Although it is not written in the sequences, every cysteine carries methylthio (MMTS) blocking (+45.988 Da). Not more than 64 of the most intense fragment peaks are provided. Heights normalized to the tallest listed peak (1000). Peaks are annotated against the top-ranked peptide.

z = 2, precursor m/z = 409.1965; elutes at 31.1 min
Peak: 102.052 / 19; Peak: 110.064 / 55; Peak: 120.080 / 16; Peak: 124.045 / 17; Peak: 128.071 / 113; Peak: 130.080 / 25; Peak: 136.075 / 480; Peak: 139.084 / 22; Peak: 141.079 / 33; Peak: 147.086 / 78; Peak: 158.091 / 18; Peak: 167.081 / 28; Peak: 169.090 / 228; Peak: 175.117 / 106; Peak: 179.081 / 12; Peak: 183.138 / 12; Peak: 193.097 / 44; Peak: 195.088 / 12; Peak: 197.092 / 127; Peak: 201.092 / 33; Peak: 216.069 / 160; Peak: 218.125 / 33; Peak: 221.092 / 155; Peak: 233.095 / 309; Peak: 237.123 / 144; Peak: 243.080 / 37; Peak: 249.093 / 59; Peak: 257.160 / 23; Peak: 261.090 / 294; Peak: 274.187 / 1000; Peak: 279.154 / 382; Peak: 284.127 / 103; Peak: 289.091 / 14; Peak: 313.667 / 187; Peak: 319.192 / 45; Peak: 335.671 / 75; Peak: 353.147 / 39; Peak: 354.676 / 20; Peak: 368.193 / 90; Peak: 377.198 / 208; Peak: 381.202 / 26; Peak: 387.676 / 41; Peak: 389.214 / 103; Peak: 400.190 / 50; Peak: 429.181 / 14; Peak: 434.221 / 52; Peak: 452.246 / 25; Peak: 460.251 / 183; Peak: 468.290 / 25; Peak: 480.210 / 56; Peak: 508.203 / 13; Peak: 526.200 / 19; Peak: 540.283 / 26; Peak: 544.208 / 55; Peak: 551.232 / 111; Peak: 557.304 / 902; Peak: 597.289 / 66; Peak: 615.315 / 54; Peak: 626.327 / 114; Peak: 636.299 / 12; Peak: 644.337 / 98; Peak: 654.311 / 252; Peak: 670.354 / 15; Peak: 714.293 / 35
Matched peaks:
y1	175.117
y2	274.187
y3	389.214
y4	460.251
y5	557.304
y5++	279.154
y6	644.337
b2	261.090
b4	429.181
b5	544.208
y1-NH3	158.091
y2-NH3	257.160
y5-NH3	540.283
y6-H2O	626.327
y6-H2O++	313.667
b2-H2O	243.080
b5-H2O	526.200
a2	233.095
prec-H2O++	400.190
Call: [Acetyl]-MSPADVR (high)
Modified residues: acetylation on the N-terminus | Elemental formula: C33H56N10O12S | Precursor mass error: -1.9 ppm | Bonds covered: 6 of 6 | Neutral mass: 816.378 Da | Order not shown by the fragments: none

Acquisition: Source organism: Heligmosomoides polygyrus bakeri. Enzyme: trypsin. The data come from LTQ Orbitrap Elite.